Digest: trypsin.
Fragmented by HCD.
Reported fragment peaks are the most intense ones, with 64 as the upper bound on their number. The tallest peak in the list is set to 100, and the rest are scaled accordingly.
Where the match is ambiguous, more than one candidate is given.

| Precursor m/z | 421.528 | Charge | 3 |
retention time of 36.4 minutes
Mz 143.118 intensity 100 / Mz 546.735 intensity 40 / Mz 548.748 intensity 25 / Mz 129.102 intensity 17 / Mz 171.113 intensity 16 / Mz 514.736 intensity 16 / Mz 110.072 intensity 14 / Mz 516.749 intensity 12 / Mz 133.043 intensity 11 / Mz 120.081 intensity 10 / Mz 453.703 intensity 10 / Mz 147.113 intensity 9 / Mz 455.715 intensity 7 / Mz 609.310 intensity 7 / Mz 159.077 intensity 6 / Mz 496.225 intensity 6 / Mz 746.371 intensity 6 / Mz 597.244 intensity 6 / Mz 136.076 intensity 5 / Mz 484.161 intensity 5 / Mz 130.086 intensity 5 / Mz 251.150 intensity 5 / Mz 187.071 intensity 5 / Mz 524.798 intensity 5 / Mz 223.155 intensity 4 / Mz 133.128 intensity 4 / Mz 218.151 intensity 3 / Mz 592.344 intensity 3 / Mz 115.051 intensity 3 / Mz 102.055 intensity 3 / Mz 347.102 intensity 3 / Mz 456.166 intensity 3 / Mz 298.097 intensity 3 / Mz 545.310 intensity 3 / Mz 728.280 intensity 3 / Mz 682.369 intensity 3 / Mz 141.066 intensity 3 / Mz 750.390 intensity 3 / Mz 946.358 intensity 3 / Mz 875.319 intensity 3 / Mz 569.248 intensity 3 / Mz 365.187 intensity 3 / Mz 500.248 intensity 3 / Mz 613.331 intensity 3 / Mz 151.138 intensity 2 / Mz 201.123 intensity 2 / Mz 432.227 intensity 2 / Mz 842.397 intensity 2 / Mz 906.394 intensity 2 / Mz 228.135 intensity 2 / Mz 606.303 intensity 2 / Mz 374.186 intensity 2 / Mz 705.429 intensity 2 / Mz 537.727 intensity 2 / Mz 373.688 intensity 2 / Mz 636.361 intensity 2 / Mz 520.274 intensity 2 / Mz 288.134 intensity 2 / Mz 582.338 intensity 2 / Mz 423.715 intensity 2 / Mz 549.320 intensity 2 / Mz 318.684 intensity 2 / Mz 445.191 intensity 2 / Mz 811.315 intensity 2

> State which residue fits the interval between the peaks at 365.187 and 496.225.
With a residue mass of 131.040, methionine (M) matches the gap of 131.038.

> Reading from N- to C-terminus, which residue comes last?
Lysine, i.e. K.

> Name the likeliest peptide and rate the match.
GLGEC(cam)HLMM(ox)AK - 90%; or GLGEC(cam)HLM(ox)MAK - 5%
The site of the modification is ambiguous.

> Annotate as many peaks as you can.
imm. E at 102.055 | imm. H at 110.072 | y1-H2O at 129.102 | y1-NH3 at 130.086 | imm. C(cam) at 133.043 | a2 at 143.118 | y1 at 147.113 | GE-CO internal at 159.077 | b2 at 171.113 | GE internal at 187.071 | y2-NH3 at 201.123 | y2 at 218.151 | HL-CO internal at 223.155 | b3 at 228.135 | HL internal at 251.150 | C(cam)H internal at 298.097 | GEC(cam) internal at 347.102 | y3 at 365.187 | y6^2+ at 373.688 | y4-CH4SO at 432.227 | y7-NH3^2+ at 445.191 | y7^2+ at 453.703 | GEC(cam)H internal at 484.161 | y4 at 496.225 | y9-CH4SO^2+ at 514.736 | y9-H2O^2+ at 537.727 | y5-CH4SO at 545.310 | y9^2+ at 546.735 | y5 at 609.310 | y6-CH4SO at 682.369 | y6 at 746.371 | y7-CH4SO at 842.397 | y7 at 906.394